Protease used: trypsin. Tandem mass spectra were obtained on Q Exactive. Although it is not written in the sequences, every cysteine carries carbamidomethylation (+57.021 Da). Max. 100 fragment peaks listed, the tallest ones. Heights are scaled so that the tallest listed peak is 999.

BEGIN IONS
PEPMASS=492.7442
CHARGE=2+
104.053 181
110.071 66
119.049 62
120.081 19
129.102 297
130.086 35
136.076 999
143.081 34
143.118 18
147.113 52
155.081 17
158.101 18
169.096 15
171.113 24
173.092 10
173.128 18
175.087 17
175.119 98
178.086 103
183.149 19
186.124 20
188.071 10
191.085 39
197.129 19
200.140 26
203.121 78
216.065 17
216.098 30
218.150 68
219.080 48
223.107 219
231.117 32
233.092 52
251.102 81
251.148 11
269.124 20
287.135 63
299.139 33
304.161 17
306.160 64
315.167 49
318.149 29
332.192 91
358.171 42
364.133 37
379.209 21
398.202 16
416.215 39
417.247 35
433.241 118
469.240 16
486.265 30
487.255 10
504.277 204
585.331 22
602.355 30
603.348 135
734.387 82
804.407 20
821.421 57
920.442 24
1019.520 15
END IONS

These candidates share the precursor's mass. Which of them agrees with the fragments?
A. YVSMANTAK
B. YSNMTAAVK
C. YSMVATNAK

Answer: C
Per candidate, the matched b and y ions number 5 for A, 4 for B and 9 for C.

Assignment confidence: 99%
Matched peaks:
y1	147.113
y2	218.150
y3	332.192
y4	433.241
y5	504.277
y6	603.348
y7	734.387
y8	821.421
b2	251.102
y1-18	129.102
y1-17	130.086
y2-18	200.140
y3-17	315.167
y4-17	416.215
y5-18	486.265
y5-17	487.255
y6-18	585.331
b2-18	233.092
b3-18	364.133
a2	223.107
internal VA-28	143.118
internal AT-18	155.081
internal VA	171.113
internal AT	173.092
internal SM-28	191.085
internal MV-28	203.121
internal TN	216.098
internal SM	219.080
internal MV	231.117
internal ATN-18	269.124
internal ATN	287.135
internal SMV	318.149
internal ATNA	358.171
imm. M	104.053
imm. Y	136.076